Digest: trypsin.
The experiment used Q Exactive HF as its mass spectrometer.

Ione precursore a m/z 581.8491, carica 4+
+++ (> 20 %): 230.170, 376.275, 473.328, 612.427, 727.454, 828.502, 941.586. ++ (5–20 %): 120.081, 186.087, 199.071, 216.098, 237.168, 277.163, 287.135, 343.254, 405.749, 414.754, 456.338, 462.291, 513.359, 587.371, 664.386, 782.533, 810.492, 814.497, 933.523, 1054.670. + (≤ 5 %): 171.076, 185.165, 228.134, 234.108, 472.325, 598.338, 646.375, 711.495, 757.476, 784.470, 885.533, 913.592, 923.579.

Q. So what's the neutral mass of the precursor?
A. Neutral mass: 2323.367 Da; formula: (m/z − 1.00728) × 4.

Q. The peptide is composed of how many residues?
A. A total of 19 residues.

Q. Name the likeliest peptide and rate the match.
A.
* (tmt)-LLGVDTLLVTNAAGGLNPK(tmt) 0.99

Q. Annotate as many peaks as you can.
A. y1 376.275, y2 473.328, y2++ 237.168, y3 587.371, y5 757.476, y6 814.497, y7 885.533, b1 343.254, b2 456.338, b3 513.359, b4 612.427, b5 727.454, b6 828.502, b7 941.586, b8 1054.670, b6-H2O 810.492, b7-H2O 923.579, a7 913.592, int(NA) 186.087, int(TN) 216.098, int(LN) 228.134, int(TNA) 287.135, cleaved tag 230.170

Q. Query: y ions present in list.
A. y1, y2, y3, y5, y6 and y7.